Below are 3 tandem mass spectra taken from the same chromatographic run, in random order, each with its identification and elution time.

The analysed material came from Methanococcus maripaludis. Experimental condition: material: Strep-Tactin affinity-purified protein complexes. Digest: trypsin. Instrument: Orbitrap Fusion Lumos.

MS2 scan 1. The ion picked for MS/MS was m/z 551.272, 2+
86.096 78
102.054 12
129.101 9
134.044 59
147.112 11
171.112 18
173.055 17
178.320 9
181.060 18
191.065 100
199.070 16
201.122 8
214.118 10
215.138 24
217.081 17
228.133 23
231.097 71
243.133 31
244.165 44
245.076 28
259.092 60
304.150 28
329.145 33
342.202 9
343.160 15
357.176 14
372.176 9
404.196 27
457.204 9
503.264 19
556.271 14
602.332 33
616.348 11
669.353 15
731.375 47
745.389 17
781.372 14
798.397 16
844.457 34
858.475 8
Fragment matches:
| m/z | ion |
|---|---|
| 134.044 | y1 +D |
| 191.065 | y2 +G |
| 304.150 | y3 +I |
| 214.118 | b2 +VN |
| 329.145 | b3 +D |
| 556.271 | b5 +IN |
| 669.353 | b6 +L |
| 798.397 | b7 +E |
| 173.055 | y2-H2O |
| 781.372 | b7-NH3 |
| 343.160 | internal-NDI |
| 357.176 | internal-NLE |
| 457.204 | internal-NDIN |
| 86.096 | imm(L/I) |
| 102.054 | imm(E) |
Ranked matches:
1. VNDINLEIGD - 99%
RT (min): 50.2

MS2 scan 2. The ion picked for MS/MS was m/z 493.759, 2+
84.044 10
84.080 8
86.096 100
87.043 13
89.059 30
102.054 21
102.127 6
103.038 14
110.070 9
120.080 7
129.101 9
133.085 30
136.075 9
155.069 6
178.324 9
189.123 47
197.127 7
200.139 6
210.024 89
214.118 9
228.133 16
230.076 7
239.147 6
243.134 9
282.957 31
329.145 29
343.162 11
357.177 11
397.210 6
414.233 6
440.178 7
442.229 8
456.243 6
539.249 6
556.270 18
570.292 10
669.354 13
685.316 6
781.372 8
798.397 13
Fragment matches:
| m/z | ion |
|---|---|
| 189.123 | y2 +IG |
| 214.118 | b2 +VN |
| 329.145 | b3 +D |
| 442.229 | b4 +I |
| 556.270 | b5 +N |
| 669.354 | b6 +L |
| 798.397 | b7 +E |
| 539.249 | b5-NH3 |
| 781.372 | b7-NH3 |
| 414.233 | a4 |
| 343.162 | internal-NDI |
| 357.177 | internal-NLE |
| 456.243 | internal-DINL |
| 84.044 | imm(E-H2O) |
| 86.096 | imm(L/I) |
| 102.054 | imm(E) |
Ranked matches:
1. VNDINLEIG - 99%
RT (min): 51.5

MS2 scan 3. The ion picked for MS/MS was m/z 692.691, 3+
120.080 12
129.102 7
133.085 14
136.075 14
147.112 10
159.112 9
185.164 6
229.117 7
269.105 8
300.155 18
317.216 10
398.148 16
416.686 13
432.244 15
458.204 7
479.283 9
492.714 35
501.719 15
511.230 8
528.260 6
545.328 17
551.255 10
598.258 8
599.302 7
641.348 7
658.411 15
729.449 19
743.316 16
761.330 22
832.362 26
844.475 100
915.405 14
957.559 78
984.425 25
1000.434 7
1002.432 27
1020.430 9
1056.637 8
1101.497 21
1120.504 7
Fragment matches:
| m/z | ion |
|---|---|
| 147.112 | y1 +K |
| 317.216 | y3 +AV |
| 159.112 | y3 2+ |
| 432.244 | y4 +D |
| 545.328 | y5 +L |
| 658.411 | y6 +I |
| 729.449 | y7 +A |
| 844.475 | y8 +N(+0.98) |
| 957.559 | y9 +L |
| 479.283 | y9 2+ |
| 1056.637 | y10 +V |
| 269.105 | b2 +MH |
| 398.148 | b3 +E |
| 511.230 | b4 +L |
| 598.258 | b5 +S |
| 761.330 | b6 +Y |
| 832.362 | b7 +A |
| 416.686 | b7 2+ |
| 129.102 | y1-H2O |
| 743.316 | b6-H2O |
| 915.405 | b8-H2O |
| 458.204 | b8-H2O 2+ |
| 1002.432 | b9-H2O |
| 501.719 | b9-H2O 2+ |
| 1101.497 | b10-H2O |
| 551.255 | b10-H2O 2+ |
| 229.117 | internal-LN(+0.98) |
| 300.155 | internal-LN(+0.98)A |
| 136.075 | imm(Y) |
Ranked matches:
1. MHELSYATSVLN(+0.98)AILDAVK - 99%
RT (min): 76.2